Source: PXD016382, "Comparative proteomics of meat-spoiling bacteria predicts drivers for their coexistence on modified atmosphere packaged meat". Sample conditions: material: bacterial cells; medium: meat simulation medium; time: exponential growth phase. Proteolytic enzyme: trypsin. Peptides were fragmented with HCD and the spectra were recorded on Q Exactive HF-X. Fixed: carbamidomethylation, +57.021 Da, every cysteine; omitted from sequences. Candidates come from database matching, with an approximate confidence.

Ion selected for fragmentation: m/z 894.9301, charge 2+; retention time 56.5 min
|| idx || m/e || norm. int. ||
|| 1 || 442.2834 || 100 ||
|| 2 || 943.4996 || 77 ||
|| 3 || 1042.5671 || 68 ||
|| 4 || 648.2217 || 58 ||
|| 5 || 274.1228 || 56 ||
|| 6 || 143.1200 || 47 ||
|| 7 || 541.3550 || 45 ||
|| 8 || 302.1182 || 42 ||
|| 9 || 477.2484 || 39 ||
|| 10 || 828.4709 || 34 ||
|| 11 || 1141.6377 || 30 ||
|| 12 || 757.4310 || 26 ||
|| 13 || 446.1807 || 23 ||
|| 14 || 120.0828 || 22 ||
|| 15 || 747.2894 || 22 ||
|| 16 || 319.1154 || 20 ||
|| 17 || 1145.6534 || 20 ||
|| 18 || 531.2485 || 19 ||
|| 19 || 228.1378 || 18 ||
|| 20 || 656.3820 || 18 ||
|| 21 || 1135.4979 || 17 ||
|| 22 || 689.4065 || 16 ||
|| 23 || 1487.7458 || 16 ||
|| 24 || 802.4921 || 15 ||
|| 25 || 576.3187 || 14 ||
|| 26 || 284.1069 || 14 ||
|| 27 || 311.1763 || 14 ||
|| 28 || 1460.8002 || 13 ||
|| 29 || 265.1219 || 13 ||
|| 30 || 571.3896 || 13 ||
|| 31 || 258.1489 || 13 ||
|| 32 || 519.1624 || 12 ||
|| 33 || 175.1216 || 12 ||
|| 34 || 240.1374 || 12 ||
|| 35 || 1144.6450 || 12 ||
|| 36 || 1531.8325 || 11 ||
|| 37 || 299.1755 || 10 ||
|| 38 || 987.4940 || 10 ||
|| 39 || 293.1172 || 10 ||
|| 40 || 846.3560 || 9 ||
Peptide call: no reliable match